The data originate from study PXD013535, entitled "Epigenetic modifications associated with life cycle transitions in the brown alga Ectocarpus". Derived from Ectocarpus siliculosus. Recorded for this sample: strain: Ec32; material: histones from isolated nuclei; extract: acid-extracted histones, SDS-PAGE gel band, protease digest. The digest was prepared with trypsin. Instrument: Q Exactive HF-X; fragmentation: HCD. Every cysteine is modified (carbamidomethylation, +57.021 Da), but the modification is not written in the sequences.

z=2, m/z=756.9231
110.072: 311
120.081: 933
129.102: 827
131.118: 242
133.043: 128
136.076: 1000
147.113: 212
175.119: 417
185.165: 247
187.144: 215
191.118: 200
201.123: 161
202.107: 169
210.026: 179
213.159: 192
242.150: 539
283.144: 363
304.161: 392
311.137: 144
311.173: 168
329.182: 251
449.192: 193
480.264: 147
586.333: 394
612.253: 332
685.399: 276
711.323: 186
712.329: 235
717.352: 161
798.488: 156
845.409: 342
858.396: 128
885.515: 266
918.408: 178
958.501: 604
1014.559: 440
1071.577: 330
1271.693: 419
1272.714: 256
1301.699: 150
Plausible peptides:
1. LQSLLLQNIADER	almost certain
Calculated monoisotopic mass: 1511.8308 Da | Precursor mass error: +0.6 ppm | Explained intensity: 29% | Backbone bonds with an ion: 8 of 12 | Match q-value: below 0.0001 | Protein: Cullin family profile domain-containing protein (Esi_0245_0022, D7FT61) | Taxon: Ectocarpus siliculosus
Peak assignments: 175.119 is y1; 304.161 is y2; 717.352 is y6; 845.409 is y7; 958.501 is y8; 1071.577 is y9; 1271.693 is y11; 242.150 is b2; 329.182 is b3; 311.173 is b3-H2O